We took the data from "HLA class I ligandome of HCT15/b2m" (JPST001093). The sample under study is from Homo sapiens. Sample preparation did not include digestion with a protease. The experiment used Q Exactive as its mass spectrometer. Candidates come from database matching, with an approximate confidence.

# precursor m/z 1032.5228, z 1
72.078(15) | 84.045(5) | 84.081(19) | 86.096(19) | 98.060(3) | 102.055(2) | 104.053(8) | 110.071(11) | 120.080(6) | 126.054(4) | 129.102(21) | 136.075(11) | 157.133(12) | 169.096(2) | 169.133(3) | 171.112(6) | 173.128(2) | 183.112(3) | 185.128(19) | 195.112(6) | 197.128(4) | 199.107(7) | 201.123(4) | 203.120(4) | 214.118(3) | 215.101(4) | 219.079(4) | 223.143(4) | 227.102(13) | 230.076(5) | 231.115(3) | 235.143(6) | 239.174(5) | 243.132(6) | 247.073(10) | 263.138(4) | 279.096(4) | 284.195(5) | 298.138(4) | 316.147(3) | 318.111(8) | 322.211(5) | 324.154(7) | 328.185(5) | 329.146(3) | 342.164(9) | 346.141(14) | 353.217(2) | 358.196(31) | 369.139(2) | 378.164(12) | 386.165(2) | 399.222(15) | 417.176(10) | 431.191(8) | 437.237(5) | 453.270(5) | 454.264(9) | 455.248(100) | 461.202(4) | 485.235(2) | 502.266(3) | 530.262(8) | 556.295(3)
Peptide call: VYDVTPPEL
Certainty: 99%
Elemental formula: C48H73N9O16
Backbone bonds with an ion: 5 of 8
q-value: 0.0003
Protein match: Translation initiation factor eIF2B subunit delta (EIF2B4, Q9UI10)
Location: 488-496
Protein's organism: Homo sapiens
Order taken from the database: V1-Y2, P7-L9
Fragment annotation:
72.078(15) unknown | 84.045(5) imm E-H2O | 84.081(19) unknown | 86.096(19) imm L/I | 98.060(3) unknown | 102.055(2) imm E | 104.053(8) unknown | 110.071(11) unknown | 120.080(6) unknown | 126.054(4) unknown | 129.102(21) unknown | 136.075(11) imm Y | 157.133(12) unknown | 169.096(2) unknown | 169.133(3) unknown | 171.112(6) unknown | 173.128(2) unknown | 183.112(3) unknown | 185.128(19) unknown | 195.112(6) unknown | 197.128(4) unknown | 199.107(7) unknown | 201.123(4) unknown | 203.120(4) unknown | 214.118(3) unknown | 215.101(4) unknown | 219.079(4) unknown | 223.143(4) unknown | 227.102(13) unknown | 230.076(5) unknown | 231.115(3) unknown | 235.143(6) a2 | 239.174(5) unknown | 243.132(6) y2-H2O | 247.073(10) unknown | 263.138(4) b2 | 279.096(4) unknown | 284.195(5) unknown | 298.138(4) internal DVT-H2O | 316.147(3) internal DVT | 318.111(8) unknown | 322.211(5) unknown | 324.154(7) internal PPE | 328.185(5) unknown | 329.146(3) unknown | 342.164(9) unknown | 346.141(14) unknown | 353.217(2) unknown | 358.196(31) y3 | 369.139(2) unknown | 378.164(12) b3 | 386.165(2) unknown | 399.222(15) unknown | 417.176(10) unknown | 431.191(8) unknown | 437.237(5) y4-H2O | 453.270(5) unknown | 454.264(9) unknown | 455.248(100) y4 | 461.202(4) unknown | 485.235(2) unknown | 502.266(3) unknown | 530.262(8) unknown | 556.295(3) y5